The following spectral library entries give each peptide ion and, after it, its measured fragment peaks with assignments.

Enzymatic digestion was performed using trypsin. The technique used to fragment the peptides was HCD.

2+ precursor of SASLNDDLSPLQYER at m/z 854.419
159.077 ; intensité 1766 <b2>
173.129 ; intensité 2220
175.120 ; intensité 1900 <y1>
184.073 ; intensité 884
197.129 ; intensité 1361
201.123 ; intensité 2186
202.084 ; intensité 1445
226.119 ; intensité 1542
228.099 ; intensité 2486 <b3-H2O>
230.078 ; intensité 1284
235.120 ; intensité 1927
244.130 ; intensité 804
246.109 ; intensité 3634 <b3>
261.156 ; intensité 3769
297.155 ; intensité 1012 <int(SLN-H2O)>
304.164 ; intensité 951 <y2>
310.213 ; intensité 714
313.188 ; intensité 935
315.167 ; intensité 2070 <int(SLN)>
338.208 ; intensité 4443
341.182 ; intensité 1281 <b4-H2O>
345.103 ; intensité 1361 <int(NDD)>
372.189 ; intensité 836
407.231 ; intensité 800
425.244 ; intensité 1021
467.224 ; intensité 1602 <y3>
503.230 ; intensité 757
503.731 ; intensité 1306
512.229 ; intensité 721
539.277 ; intensité 945
545.221 ; intensité 695
595.276 ; intensité 1336 <y4>
596.310 ; intensité 676
640.294 ; intensité 2220
702.346 ; intensité 1698
703.345 ; intensité 1832
745.304 ; intensité 1720
771.336 ; intensité 1577
805.422 ; intensité 10000 <y6>
845.894 ; intensité 1013 <prec-NH3++>
860.335 ; intensité 733
892.453 ; intensité 7799 <y7>
908.398 ; intensité 1510
909.394 ; intensité 1777
910.413 ; intensité 758
936.454 ; intensité 783
937.457 ; intensité 1063
988.428 ; intensité 991
989.441 ; intensité 1256
1005.451 ; intensité 6384
1006.450 ; intensité 6956
1008.436 ; intensité 926
1120.566 ; intensité 3174 <y9>
1137.529 ; intensité 769
1168.506 ; intensité 851
1169.512 ; intensité 1362
1235.591 ; intensité 3126 <y10>
1283.558 ; intensité 1425
1332.604 ; intensité 862 <y11-NH3>
1349.632 ; intensité 4653 <y11>
1370.606 ; intensité 1366
1447.638 ; intensité 1473
1462.715 ; intensité 727 <y12>
1562.694 ; intensité 681
Confidence: 99%

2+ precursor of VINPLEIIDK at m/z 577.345
120.081 ; intensité 3359
129.102 ; intensité 2157 <y1-H2O>
130.086 ; intensité 1355 <y1-NH3>
136.076 ; intensité 2600
147.113 ; intensité 1376 <y1>
185.165 ; intensité 10000 <a2>
199.180 ; intensité 1105
213.160 ; intensité 3982 <b2>
228.135 ; intensité 1194 <int(IN)>
262.144 ; intensité 978
327.203 ; intensité 1205 <b3>
355.074 ; intensité 1242
414.248 ; intensité 1687 <y7++>
454.238 ; intensité 2458
550.290 ; intensité 1177
599.343 ; intensité 1104 <y5-H2O>
617.349 ; intensité 2053 <y5>
827.492 ; intensité 6055 <y7>
941.531 ; intensité 4080 <y8>
Confidence: 99%

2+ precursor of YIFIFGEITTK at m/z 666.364
147.113 ; intensité 1022 <y1>
173.129 ; intensité 382
175.072 ; intensité 316
175.120 ; intensité 346
183.077 ; intensité 470
183.150 ; intensité 953
185.166 ; intensité 335
199.181 ; intensité 5698
211.144 ; intensité 936
215.140 ; intensité 373
227.176 ; intensité 4756
233.164 ; intensité 1014
234.124 ; intensité 1401
235.145 ; intensité 1674
243.136 ; intensité 566
249.160 ; intensité 3352 <a2>
259.093 ; intensité 521
260.198 ; intensité 465
261.160 ; intensité 390
262.120 ; intensité 490
263.139 ; intensité 407
277.156 ; intensité 1840 <b2>
298.106 ; intensité 371
334.140 ; intensité 394
339.240 ; intensité 352
345.219 ; intensité 622
349.210 ; intensité 669 <y3>
357.251 ; intensité 3601
367.127 ; intensité 896
372.178 ; intensité 739
385.136 ; intensité 785
390.240 ; intensité 2744
393.160 ; intensité 327
423.243 ; intensité 1120
424.225 ; intensité 640 <b3>
452.216 ; intensité 473
459.256 ; intensité 313
462.293 ; intensité 330 <y4>
472.280 ; intensité 568
480.209 ; intensité 314
489.235 ; intensité 2754
508.793 ; intensité 352
513.344 ; intensité 920
594.290 ; intensité 319
626.425 ; intensité 539
630.349 ; intensité 357 <y6-H2O>
635.341 ; intensité 908
648.357 ; intensité 619 <y6>
685.374 ; intensité 380
694.379 ; intensité 747
699.373 ; intensité 434
715.449 ; intensité 419
748.424 ; intensité 432
750.911 ; intensité 620
795.424 ; intensité 1619 <y7>
812.515 ; intensité 572
845.479 ; intensité 10000
908.517 ; intensité 555 <y8>
917.509 ; intensité 1577
944.548 ; intensité 1201
1016.579 ; intensité 809
1055.581 ; intensité 1226 <y9>
1071.595 ; intensité 496
1107.611 ; intensité 2465
Confidence: 90%

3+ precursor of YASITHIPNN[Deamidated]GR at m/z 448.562
147.044 ; intensité 540
147.113 ; intensité 1765
156.077 ; intensité 2159
157.135 ; intensité 563
159.077 ; intensité 572 <int(AS)>
162.091 ; intensité 583
173.128 ; intensité 1978 <int(SI-CO)>
175.119 ; intensité 870 <y1>
185.165 ; intensité 750
187.145 ; intensité 1370 <int(IT-CO)>
201.124 ; intensité 623 <int(SI)>
207.113 ; intensité 4492 <a2>
211.120 ; intensité 531 <int(TH-CO)>
215.140 ; intensité 726 <int(IT)>
223.156 ; intensité 1420 <int(HI-CO)>
227.104 ; intensité 1040
232.141 ; intensité 3840 <y2>
235.108 ; intensité 1764 <b2>
239.114 ; intensité 1387 <int(TH)>
251.151 ; intensité 1439 <int(HI)>
279.636 ; intensité 646 <y5++>
284.124 ; intensité 1819
347.168 ; intensité 1117 <y3>
352.199 ; intensité 1659 <int(ITH)>
404.710 ; intensité 455 <y7++>
420.197 ; intensité 1740
421.215 ; intensité 564
439.230 ; intensité 1246 <int(SITH)>
440.227 ; intensité 425
455.232 ; intensité 686 <y8++>
461.211 ; intensité 581 <y4>
510.266 ; intensité 925
521.799 ; intensité 596
555.290 ; intensité 1284 <y10++>
558.265 ; intensité 10000 <y5>
590.802 ; intensité 477
591.313 ; intensité 608
623.356 ; intensité 676
646.374 ; intensité 765
662.317 ; intensité 435
671.346 ; intensité 2864 <y6>
681.337 ; intensité 831
696.338 ; intensité 538
808.407 ; intensité 724 <y7>
909.454 ; intensité 1033 <y8>
Confidence: 99%

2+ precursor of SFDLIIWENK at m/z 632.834
132.174 ; intensité 712
136.076 ; intensité 1504
137.026 ; intensité 775
147.113 ; intensité 1836 <y1>
157.133 ; intensité 903
159.092 ; intensité 906 <Imm-W>
173.129 ; intensité 822
175.118 ; intensité 1191
199.180 ; intensité 1470 <int(LI-CO)>
201.126 ; intensité 1423 <int(DL-CO)>
204.251 ; intensité 800
207.113 ; intensité 10000 <a2>
227.176 ; intensité 895 <int(LI)>
229.121 ; intensité 1018 <int(DL)>
235.108 ; intensité 3130 <b2>
261.156 ; intensité 3052 <y2>
300.171 ; intensité 1365 <int(IW)>
342.202 ; intensité 1326 <int(DLI)>
350.136 ; intensité 8306 <b3>
372.189 ; intensité 1559 <y3-H2O>
390.201 ; intensité 1097 <y3>
463.219 ; intensité 1671 <b4>
576.279 ; intensité 4800 <y4>
605.355 ; intensité 991
689.361 ; intensité 3438 <y5>
703.419 ; intensité 854
802.453 ; intensité 2363 <y6>
1030.558 ; intensité 1663 <y8>
Confidence: 99%